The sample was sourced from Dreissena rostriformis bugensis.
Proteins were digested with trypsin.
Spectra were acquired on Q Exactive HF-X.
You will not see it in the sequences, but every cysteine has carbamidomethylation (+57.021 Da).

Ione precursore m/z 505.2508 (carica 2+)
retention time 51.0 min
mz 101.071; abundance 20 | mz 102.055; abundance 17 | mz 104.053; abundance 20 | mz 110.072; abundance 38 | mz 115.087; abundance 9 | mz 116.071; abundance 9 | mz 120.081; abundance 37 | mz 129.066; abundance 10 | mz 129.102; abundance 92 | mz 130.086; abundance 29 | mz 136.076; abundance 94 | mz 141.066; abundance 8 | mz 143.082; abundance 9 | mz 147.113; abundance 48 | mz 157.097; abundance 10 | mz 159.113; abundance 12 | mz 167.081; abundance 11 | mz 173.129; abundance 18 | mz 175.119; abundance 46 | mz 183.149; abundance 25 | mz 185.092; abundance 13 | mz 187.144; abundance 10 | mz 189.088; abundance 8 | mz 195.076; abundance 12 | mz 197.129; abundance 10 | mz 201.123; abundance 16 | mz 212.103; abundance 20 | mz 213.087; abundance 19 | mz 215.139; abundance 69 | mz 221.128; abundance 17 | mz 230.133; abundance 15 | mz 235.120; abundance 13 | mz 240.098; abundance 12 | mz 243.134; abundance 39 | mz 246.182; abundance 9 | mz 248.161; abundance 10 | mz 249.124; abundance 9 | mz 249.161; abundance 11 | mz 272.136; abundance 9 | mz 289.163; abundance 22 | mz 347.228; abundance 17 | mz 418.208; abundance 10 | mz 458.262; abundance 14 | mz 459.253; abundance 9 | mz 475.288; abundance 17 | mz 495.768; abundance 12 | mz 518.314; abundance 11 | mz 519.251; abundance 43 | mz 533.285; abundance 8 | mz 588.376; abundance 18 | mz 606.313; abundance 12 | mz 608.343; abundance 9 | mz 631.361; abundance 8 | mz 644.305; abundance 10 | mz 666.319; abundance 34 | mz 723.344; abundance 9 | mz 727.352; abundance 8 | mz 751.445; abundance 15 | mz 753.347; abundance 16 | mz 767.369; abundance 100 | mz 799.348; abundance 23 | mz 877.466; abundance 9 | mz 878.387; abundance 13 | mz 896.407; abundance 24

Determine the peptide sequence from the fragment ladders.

The precursor has m/z 505.2508 and charge 2+, which gives a neutral mass of 1008.487 Da.

y ions: C-terminus first, starting mass water plus a proton (19.018):
y1 175.119: +156.101 = R
y2 289.163: +114.044 = N
y3 418.208: +129.045 = E
y4 519.251: +101.043 = T
y5 666.319: +147.068 = F
y6 767.369: +101.050 = T
y7 896.407: +129.038 = E
From the last y ion to the intact peptide (MH+): 113.09 = L/I

Matched to LETFTENR, 1008.488 Da calc. The masses do not tell L from I, so that choice is not read from the ladders.

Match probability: 99%
Explained peaks:
| m/z | ion |
|---|---|
| 175.119 | y1 |
| 289.163 | y2 |
| 418.208 | y3 |
| 519.251 | y4 |
| 666.319 | y5 |
| 767.369 | y6 |
| 896.407 | y7 |
| 243.134 | b2 |
| 272.136 | y2-NH3 |
| 878.387 | y7-H2O |
| 215.139 | a2 |
| 102.055 | imm(E) |
| 120.081 | imm(F) |